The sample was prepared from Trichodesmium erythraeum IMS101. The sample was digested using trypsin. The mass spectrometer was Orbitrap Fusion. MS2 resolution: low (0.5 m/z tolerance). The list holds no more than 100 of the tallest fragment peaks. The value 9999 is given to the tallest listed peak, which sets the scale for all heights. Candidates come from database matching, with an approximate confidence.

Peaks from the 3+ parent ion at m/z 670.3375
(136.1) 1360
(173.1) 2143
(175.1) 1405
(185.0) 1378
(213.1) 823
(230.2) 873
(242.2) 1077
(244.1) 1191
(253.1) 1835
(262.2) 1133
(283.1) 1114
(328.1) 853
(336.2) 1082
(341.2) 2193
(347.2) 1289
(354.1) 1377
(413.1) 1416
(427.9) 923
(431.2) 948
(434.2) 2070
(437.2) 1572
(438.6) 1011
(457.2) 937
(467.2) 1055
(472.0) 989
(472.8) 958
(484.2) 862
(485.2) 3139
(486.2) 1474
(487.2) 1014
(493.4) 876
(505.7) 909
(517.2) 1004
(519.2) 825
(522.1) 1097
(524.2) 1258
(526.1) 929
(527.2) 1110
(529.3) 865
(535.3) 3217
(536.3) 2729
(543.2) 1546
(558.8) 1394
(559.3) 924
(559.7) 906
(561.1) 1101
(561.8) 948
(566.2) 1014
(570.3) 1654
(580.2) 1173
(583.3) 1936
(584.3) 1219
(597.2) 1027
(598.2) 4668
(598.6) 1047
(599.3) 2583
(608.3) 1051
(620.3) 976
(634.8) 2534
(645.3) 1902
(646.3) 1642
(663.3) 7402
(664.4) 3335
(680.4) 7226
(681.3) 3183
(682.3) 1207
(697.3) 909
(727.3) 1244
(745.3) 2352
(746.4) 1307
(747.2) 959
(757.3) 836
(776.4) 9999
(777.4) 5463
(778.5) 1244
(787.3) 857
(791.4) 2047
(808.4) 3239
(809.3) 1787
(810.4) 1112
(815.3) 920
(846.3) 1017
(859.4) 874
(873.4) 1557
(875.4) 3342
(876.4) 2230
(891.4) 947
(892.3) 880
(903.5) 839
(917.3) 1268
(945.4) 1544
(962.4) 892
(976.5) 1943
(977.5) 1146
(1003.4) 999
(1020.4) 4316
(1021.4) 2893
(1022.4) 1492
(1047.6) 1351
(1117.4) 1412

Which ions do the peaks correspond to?
y1 at 175.1 | y3 at 347.2 | y4 at 434.2 | y5 at 535.3 | y6 at 663.3 | y7 at 776.4 | y8 at 875.4 | y9 at 976.5 | y10 at 1047.6 | y10++ at 524.2 | b2 at 173.1 | b5 at 561.1 | b9 at 891.4 | b10 at 962.4 | y6-H2O at 645.3 | b5-H2O at 543.2 | b11++ or y5-H2O at 517.2 | y6 iso1 at 664.4 | y7 iso1 at 777.4 | y8 iso1 at 876.4 | y9 iso1 at 977.5

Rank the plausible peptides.
1) TALQM[Oxidation]GDTGAATVLQTSATR (confident)

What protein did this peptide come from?
von Willebrand factor, type A (Tery_1244, Q116I2), residues 369 to 388.

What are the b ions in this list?
b2, b5, b9 and b10.